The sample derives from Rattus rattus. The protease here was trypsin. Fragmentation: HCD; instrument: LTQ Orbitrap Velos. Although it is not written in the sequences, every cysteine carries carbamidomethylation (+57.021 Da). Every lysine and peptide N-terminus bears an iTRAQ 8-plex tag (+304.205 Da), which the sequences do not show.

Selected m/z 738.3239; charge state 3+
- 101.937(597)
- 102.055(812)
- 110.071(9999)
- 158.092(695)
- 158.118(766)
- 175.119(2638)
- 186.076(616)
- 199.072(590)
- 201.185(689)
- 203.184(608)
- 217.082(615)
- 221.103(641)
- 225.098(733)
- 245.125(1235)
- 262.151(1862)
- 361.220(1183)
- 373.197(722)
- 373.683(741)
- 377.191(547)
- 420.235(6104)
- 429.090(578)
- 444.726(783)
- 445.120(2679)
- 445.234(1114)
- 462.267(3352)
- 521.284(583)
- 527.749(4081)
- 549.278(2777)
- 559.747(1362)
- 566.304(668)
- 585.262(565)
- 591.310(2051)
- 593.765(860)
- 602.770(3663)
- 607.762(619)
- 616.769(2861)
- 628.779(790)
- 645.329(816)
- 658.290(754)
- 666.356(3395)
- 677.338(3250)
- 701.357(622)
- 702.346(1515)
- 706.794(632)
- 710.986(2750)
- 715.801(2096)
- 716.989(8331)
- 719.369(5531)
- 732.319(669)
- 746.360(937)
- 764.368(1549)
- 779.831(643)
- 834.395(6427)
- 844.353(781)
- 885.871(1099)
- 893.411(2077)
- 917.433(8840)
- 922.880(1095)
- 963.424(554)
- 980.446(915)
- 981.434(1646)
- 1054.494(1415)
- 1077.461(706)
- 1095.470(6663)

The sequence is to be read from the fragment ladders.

The 3+ precursor at m/z 738.3239 corresponds to a neutral mass of 2211.950 Da.

Here is the y series, read from the C-terminus and starting from water plus a proton (19.018):
y1 175.119: +156.101 = R
y2 262.151: +87.032 = S
y3 361.220: +99.069 = V
y4 462.267: +101.047 = T
y5 591.310: +129.043 = E
y6 719.369: +128.059 = Q
y7 834.395: +115.026 = D
y8 981.434: +147.039 = M(+15.99)
The whole peptide (MH+) lies 1231.52 above the last y ion, matching an unassigned stretch

b ladder, read from the N-terminal end, beginning with a proton (1.007):
b1 420.235: +419.228 = D with the terminal +304.21
b2 549.278: +129.043 = E
b3 677.338: +128.060 = Q
b4 764.368: +87.030 = S
b5 893.411: +129.043 = E
b6 980.446: +87.035 = S
b7 1095.470: +115.024 = D

From b 1095.470, y 981.434 and the neutral mass: 137.06 = H

The peptide that matches is DEQSESDHM(ox)DQETVSR, with a calculated mass of 2211.949 Da.

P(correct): 99%
Peak identities: 102.055 [imm. E], 110.071 [imm. H], 158.092 [y1-NH3], 175.119 [y1], 199.072 [internal-SE-H2O], 217.082 [internal-SE], 245.125 [y2-NH3], 262.151 [y2], 361.220 [y3], 420.235 [b1], 445.234 [y4-NH3], 462.267 [y4], 521.284 [a2], 527.749 [y9-CH4SO++], 549.278 [b2], 559.747 [y9++], 591.310 [y5], 607.762 [b8-H2O++], 616.769 [b8++], 677.338 [b3], 701.357 [y6-H2O], 702.346 [y6-NH3], 716.989 [precursor-CH4SO+++], 719.369 [y6], 732.319 [precursor-H2O+++], 746.360 [b4-H2O], 764.368 [b4], 834.395 [y7], 893.411 [b5], 917.433 [y8-CH4SO], 963.424 [b6-NH3], 980.446 [b6], 981.434 [y8], 1054.494 [y9-CH4SO], 1077.461 [b7-H2O], 1095.470 [b7]